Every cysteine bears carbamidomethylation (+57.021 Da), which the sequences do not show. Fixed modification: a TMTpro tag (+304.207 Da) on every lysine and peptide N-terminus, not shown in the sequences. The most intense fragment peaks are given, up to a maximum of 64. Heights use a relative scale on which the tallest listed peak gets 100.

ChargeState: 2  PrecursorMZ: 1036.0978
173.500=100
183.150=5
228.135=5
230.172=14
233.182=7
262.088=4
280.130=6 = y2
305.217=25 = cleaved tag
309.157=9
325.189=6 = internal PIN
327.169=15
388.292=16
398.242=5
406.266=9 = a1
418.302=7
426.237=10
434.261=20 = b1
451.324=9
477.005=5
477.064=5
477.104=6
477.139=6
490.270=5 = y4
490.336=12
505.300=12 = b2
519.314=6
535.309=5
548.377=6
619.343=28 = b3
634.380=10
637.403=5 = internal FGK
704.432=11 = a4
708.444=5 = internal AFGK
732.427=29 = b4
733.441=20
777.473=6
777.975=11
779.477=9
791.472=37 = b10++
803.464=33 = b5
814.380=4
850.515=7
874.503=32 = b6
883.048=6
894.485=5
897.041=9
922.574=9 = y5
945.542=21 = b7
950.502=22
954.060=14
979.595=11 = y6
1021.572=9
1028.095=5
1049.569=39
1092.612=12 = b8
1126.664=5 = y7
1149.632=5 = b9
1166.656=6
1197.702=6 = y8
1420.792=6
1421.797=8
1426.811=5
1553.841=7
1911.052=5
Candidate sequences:
- EANLAAAFGKPINF | 0.99
Molecular formula: C84[13C]14H153N19[15N]4O25 | Matched intensity: 41% | Bonds covered: 11 of 13 | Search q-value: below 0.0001 | Species: Mus musculus | Precursor neutral mass: 2070.181 Da | Order not shown by the fragments: P11-I12, N13-F14

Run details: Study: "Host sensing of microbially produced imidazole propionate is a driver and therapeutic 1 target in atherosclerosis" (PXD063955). This one is from Mus musculus. The proteins had been digested by trypsin. Instrument used: Orbitrap Fusion. Fragmentation used: HCD.